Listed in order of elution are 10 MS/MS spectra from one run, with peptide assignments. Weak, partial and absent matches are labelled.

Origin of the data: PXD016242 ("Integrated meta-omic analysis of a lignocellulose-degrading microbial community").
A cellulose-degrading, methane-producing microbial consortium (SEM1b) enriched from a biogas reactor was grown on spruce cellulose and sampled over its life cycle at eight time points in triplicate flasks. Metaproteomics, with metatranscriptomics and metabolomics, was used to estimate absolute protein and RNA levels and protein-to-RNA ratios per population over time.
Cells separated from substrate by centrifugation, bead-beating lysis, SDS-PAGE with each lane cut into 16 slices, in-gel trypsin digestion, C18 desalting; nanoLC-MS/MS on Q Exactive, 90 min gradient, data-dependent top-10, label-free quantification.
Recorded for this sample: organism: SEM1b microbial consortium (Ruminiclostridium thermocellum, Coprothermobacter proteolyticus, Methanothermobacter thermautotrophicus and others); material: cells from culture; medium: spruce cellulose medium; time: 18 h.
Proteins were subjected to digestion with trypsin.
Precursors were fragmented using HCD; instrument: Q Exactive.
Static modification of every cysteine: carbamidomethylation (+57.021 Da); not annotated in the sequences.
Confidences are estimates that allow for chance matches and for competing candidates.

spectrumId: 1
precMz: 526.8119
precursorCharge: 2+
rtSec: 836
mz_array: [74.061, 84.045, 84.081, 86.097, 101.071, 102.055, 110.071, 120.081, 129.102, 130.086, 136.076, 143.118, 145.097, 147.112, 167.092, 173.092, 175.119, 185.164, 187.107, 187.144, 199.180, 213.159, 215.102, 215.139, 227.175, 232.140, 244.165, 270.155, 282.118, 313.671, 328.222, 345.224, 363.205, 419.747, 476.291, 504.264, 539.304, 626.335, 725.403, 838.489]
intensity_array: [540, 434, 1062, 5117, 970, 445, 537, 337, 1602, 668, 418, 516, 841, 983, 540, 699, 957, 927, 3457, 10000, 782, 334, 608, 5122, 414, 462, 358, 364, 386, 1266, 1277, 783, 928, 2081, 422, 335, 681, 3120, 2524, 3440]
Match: unidentified

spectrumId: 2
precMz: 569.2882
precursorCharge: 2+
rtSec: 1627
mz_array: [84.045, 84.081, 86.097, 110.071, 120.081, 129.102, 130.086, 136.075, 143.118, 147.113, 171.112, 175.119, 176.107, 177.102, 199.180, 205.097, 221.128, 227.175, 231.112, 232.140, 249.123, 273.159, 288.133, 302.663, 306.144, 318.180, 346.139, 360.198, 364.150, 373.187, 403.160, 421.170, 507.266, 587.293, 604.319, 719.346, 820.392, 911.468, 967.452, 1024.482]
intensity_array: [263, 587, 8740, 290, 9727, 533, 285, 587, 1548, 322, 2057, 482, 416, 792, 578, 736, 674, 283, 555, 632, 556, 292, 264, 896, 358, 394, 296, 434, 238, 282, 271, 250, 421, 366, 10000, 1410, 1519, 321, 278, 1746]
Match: no peptide assigned

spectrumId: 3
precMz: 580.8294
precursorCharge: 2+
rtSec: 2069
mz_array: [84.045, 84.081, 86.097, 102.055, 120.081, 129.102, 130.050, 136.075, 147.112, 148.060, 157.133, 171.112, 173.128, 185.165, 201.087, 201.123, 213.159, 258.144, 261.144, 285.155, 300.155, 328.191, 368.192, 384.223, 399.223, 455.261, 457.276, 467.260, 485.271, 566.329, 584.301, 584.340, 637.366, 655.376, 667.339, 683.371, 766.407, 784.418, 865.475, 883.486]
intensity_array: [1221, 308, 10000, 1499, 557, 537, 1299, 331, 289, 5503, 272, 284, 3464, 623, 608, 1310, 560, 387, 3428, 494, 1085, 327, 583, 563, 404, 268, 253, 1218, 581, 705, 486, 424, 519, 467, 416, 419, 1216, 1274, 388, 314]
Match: no reliable match

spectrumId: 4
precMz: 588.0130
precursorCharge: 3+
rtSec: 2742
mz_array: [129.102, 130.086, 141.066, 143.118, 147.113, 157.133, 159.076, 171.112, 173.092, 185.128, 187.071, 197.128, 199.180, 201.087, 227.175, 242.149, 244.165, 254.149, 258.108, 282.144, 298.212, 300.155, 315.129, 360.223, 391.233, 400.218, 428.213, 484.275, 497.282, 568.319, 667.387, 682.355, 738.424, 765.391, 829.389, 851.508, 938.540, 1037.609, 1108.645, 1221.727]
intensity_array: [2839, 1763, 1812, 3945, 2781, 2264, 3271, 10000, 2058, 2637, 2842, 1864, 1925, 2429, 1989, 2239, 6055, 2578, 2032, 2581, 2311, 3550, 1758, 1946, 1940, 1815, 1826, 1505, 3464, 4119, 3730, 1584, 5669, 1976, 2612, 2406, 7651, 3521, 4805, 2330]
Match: unassigned

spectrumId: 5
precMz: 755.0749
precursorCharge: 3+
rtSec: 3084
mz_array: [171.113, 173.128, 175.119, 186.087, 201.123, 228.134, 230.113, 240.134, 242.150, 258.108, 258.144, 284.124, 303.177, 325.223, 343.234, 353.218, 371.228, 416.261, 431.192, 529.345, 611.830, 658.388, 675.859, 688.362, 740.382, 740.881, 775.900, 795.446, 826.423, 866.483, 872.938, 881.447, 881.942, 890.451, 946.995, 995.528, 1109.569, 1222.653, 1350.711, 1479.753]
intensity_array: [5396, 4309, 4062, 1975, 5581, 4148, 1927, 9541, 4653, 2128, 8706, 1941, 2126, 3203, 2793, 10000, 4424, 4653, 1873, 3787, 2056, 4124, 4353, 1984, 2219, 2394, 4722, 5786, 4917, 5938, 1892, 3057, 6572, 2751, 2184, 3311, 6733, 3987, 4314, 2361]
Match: unidentified

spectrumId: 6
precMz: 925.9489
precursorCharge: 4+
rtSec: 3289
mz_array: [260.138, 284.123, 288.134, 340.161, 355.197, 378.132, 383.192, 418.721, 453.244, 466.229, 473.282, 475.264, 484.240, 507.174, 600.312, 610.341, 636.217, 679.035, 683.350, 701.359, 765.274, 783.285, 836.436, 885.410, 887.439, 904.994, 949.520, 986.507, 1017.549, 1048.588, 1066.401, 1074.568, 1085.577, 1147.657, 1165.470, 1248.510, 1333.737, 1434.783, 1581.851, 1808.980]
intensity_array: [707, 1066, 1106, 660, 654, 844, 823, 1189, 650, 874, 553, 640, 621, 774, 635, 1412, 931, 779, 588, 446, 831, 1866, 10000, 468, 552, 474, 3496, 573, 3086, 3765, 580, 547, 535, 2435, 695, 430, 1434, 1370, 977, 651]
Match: unidentified

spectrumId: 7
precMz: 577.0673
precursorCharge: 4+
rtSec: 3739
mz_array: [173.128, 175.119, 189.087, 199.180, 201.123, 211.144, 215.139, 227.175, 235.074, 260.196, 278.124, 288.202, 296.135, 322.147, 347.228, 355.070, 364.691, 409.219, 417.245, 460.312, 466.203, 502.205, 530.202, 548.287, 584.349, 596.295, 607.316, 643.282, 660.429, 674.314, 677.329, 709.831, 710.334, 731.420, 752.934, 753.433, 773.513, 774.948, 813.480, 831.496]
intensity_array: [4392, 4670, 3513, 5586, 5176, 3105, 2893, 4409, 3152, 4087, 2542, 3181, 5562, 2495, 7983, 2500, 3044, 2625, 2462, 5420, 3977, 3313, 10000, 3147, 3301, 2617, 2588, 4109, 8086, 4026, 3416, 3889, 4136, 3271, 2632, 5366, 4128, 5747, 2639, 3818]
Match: no reliable match

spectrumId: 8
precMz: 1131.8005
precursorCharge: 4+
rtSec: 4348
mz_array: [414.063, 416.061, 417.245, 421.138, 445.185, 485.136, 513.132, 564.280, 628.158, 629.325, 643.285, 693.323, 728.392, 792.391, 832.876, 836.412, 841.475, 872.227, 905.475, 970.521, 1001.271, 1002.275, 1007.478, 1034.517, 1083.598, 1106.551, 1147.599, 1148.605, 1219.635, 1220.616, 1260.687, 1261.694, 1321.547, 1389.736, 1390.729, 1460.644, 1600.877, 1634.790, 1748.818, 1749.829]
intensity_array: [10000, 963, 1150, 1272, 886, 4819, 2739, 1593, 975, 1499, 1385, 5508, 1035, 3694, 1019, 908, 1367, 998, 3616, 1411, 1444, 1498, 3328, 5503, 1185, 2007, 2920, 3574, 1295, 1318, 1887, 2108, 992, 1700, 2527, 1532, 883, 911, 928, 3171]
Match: no peptide assigned

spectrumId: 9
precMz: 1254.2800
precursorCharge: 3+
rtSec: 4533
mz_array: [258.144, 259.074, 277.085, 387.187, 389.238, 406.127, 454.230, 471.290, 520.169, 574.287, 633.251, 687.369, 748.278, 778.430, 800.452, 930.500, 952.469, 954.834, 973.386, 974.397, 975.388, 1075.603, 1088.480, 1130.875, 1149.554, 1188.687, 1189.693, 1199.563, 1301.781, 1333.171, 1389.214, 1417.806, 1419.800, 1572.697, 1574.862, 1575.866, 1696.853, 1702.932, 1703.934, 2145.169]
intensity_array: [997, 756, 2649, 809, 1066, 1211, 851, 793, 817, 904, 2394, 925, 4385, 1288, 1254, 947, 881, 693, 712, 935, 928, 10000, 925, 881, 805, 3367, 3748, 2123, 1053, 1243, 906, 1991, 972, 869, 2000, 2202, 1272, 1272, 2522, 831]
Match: no reliable match

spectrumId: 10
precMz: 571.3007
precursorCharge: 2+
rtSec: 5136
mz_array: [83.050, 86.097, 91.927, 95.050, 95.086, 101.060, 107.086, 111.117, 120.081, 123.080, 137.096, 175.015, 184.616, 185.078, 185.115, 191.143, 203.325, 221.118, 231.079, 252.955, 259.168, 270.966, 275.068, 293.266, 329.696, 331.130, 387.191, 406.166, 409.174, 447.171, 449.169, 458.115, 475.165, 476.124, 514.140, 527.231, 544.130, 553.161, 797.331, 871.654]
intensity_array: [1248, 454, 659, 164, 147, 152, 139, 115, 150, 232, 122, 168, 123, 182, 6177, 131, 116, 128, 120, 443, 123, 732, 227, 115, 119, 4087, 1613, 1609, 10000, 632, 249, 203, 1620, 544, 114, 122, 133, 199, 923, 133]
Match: no reliable match